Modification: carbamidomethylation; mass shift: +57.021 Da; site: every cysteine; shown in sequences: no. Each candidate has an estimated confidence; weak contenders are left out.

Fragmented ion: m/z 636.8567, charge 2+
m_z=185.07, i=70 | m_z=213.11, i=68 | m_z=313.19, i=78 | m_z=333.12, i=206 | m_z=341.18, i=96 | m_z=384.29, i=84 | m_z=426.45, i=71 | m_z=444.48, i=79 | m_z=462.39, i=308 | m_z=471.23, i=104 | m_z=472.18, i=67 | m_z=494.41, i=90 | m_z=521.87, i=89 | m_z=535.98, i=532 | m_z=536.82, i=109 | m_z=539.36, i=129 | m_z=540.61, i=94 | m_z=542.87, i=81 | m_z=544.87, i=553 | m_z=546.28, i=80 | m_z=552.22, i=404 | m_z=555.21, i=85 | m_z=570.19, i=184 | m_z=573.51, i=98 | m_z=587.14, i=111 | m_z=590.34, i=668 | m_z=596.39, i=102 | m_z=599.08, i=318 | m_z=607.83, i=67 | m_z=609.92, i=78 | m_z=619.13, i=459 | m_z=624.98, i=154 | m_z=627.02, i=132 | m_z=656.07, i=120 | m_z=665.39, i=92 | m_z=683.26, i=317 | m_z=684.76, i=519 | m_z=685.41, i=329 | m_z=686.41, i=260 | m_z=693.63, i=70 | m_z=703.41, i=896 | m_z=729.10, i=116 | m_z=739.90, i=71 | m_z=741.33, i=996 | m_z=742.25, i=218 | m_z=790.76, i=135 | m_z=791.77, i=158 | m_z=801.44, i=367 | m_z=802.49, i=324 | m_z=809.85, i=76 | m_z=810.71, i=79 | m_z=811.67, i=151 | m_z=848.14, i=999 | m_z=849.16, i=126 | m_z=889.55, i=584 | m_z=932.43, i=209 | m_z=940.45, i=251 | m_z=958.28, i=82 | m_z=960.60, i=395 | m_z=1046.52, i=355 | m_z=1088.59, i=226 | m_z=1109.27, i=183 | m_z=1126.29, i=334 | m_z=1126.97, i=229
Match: ALQASVLQEWK 99%
Modified residues: none
Elemental formula: C58H93N15O17
Precursor mass error: +9.0 ppm
Bonds covered: 8 of 10
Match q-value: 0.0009
Fragment annotation:
b2: 185.07
b3: 313.19
y2: 333.12
b4: 384.29
y3: 462.39
b5: 471.23
y9^2: 544.87
y4: 590.34
b7-H2O: 665.39
y5: 703.41
y6: 802.49
y7: 889.55
b9: 940.45
y8: 960.60
y9: 1088.59

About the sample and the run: The sample: organism: Thraustochytrium sp; strain: ATCC 26185; material: cells; treatment: NaCl 0 g/L. Digestion of the proteins employed trypsin. Fragment ions were generated by CID. Expect fragment mass errors of up to 0.5 m/z.